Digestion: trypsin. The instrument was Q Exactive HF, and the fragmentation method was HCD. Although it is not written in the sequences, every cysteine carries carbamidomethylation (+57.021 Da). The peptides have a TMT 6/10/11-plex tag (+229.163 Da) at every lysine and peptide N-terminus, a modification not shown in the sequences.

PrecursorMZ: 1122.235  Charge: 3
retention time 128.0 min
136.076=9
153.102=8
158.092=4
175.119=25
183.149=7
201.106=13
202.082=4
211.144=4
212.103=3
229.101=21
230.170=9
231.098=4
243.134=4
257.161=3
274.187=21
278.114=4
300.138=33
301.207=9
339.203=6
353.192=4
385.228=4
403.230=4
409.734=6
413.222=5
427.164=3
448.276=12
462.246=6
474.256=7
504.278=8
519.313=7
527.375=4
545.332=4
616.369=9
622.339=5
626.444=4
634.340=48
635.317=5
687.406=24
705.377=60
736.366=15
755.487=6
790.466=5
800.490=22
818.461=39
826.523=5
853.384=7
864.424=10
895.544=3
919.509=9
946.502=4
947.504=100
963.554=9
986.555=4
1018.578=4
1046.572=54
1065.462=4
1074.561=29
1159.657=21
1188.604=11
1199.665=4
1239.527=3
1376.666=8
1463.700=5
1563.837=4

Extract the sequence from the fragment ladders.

The precursor sits at m/z 1122.235 with charge 3+, so the neutral mass is 3363.683 Da.

y series | from C-terminus | start H2O + H+ (19.018):
y1 175.119: +156.101 = R
y2 274.187: +99.068 = V
y3 403.230: +129.043 = E
y4 504.278: +101.048 = T
y5 635.317: +131.039 = M
y6 736.366: +101.049 = T
y7 864.424: +128.058 = Q
y9 1074.561: +210.137 = a gap consistent with L/I + P
y10 1188.604: +114.043 = N
y12 1376.666: +188.062 = a gap consistent with G + M, or S + T
y13 1463.700: +87.034 = S
Last y ion to MH+: 1900.99 = an open gap

b series from the N-terminal end, starting value H+ (1.007):
b1 301.207: +300.200 = A with the terminal +229.16
b2 448.276: +147.069 = F
b3 519.313: +71.037 = A
b4 634.340: +115.027 = D
b5 705.377: +71.037 = A
b6 818.461: +113.084 = L/I
b7 947.504: +129.043 = E
b8 1046.572: +99.068 = V
b9 1159.657: +113.085 = L/I

Joining the ladders at b 1159.657 and y 1463.700: 742.34 = an open gap

Partial sequence: AFADALEVL[gap 742.34]S[gap 188.062]N[gap 210.137]QTMTEVR. Leu and Ile weigh the same, so both are written L.

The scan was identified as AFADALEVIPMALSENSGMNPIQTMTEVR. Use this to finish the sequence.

742.34 = PMALSEN (calculated 742.332)
188.062 = GM (calculated 188.062)
210.137 = PI (calculated 210.137)
Total: 3363.672 Da calculated, 3363.683 Da from the precursor.

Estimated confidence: high
Fragment annotation: 947.50 = b7, 705.38 = b5, 1046.57 = b8, 634.34 = b4, 818.46 = b6, 300.14 = internal PMA, 1074.56 = y9, 175.12 = y1, 1159.66 = b9, 229.10 = internal PM, 274.19 = y2, 736.37 = y6, 201.11 = internal PM-CO, 448.28 = b2, 1188.60 = y10, 864.42 = y7, 230.17 = whole tag, 301.21 = b1, 919.51 = a7, 504.28 = y4, 1376.67 = y12, 183.15 = internal IP-CO, 519.31 = b3, 339.20 = internal PIQ, 413.22 = internal IPMA, 1463.70 = y13, 790.47 = a6, 635.32 = y5, 158.09 = y1-NH3, 243.13 = internal LE, 403.23 = y3, 1018.58 = a8, 211.14 = internal IP, 231.10 = internal TE, 202.08 = internal NS, 212.10 = internal NP, 257.16 = y2-NH3